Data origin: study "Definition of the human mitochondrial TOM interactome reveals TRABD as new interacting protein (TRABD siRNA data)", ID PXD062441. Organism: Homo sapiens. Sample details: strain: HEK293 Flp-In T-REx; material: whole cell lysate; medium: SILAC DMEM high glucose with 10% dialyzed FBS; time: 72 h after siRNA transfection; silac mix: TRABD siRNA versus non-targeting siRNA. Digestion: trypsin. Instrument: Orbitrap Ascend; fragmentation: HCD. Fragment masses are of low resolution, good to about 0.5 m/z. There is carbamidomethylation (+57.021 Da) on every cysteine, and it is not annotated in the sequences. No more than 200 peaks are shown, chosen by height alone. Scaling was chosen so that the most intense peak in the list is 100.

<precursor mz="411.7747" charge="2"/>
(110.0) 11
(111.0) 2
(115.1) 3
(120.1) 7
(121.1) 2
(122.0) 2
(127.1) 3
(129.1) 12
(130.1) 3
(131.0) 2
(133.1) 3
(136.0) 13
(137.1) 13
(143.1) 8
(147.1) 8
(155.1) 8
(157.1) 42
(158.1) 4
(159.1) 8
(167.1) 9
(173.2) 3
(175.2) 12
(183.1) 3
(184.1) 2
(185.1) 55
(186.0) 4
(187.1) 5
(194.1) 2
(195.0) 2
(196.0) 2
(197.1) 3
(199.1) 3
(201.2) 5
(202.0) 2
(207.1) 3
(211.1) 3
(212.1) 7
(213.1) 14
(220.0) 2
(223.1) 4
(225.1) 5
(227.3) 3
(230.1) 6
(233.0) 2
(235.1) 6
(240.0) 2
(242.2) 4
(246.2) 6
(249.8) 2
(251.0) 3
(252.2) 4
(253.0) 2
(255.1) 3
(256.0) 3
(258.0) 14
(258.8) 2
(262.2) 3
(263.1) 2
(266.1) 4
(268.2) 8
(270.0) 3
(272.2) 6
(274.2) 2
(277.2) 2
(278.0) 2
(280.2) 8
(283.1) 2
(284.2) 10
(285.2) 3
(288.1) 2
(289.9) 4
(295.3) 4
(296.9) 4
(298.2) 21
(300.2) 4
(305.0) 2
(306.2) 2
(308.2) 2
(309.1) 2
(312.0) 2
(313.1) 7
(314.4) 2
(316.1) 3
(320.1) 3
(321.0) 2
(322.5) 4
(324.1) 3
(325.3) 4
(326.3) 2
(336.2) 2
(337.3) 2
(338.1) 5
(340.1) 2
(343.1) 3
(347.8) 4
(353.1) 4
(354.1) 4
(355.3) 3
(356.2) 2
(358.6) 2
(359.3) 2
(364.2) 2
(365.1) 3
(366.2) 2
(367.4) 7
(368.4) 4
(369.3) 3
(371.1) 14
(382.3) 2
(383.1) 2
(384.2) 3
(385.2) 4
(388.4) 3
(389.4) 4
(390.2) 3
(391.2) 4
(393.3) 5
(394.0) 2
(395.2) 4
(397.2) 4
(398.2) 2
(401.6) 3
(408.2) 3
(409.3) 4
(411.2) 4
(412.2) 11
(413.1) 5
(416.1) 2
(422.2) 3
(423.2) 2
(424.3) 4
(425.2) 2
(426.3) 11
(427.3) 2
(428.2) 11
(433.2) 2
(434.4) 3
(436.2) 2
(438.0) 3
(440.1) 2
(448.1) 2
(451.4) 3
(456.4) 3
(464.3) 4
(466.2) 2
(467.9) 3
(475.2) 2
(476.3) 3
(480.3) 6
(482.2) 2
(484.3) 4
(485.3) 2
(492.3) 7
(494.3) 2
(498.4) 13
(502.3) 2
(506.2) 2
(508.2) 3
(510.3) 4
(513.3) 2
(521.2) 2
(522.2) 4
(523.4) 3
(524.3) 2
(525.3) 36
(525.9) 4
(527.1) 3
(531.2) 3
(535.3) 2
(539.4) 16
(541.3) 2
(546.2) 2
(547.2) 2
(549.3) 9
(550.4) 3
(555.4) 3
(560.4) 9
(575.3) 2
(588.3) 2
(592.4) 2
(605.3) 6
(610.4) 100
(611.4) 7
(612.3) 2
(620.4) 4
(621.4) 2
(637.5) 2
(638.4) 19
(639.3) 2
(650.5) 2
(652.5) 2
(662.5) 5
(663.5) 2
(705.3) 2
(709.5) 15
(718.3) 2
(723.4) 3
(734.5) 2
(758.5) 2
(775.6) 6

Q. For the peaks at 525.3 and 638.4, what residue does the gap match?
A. The spacing of 113.1 matches leucine or isoleucine (L/I), whose residue mass is 113.1.

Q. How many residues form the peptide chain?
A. 7 residues.

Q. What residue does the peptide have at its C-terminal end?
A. R (arginine).

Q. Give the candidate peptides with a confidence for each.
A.
#1 LVALQLR(+10.01) [secure, 99%]

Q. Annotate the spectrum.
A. y5 610.4, y1 or a2 185.1, b5 525.3, y2 298.2, b6 638.4, y4 539.4, y6 709.5, b2 213.1, y3 426.3, b3 284.2, y1-H2O 167.1, y2-H2O 280.2, y5 isotope 611.4, b3-H2O 266.1, y3 isotope 427.3, b6 isotope 639.3

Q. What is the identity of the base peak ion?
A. m/z 610.4: y5, the last 5 residues (ALQLR), charge 1+.

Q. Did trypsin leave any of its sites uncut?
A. No missed sites.